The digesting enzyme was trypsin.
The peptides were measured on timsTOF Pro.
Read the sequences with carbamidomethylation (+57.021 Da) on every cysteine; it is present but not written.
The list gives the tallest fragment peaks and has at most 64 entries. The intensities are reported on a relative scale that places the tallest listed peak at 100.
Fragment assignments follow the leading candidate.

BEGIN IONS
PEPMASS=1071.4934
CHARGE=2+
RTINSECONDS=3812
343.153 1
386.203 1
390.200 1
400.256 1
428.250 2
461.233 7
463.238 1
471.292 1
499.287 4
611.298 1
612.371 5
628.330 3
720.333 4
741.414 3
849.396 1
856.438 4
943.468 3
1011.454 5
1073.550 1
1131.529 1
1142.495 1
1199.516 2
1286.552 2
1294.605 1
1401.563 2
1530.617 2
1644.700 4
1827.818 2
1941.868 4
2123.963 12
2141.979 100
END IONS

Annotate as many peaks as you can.
y3+ (390.20), y4+ (461.23), y6+ (720.33), y8+ (1011.45), y9+ (1142.50), y10+ (1199.52), y11+ (1286.55), y12+ (1401.56), y13+ (1530.62), y16+ (1827.82), y17+ (1941.87), b4+ (428.25), b5+ (499.29), b6+ (612.37), b7+ (741.41), b8+ (856.44), b9+ (943.47), b11+ (1131.53), b12+ (1294.61), a4+ (400.26), a5+ (471.29), precursor+ (2141.98), internal SNLA (386.20)

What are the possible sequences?
ISNLALEDSGMYQCVAENK
How sure: 99%
Competing matches: none in contention

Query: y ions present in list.
y3, y4, y6, y8, y9, y10, y11, y12, y13, y16 and y17.

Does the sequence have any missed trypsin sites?
No missed cleavages.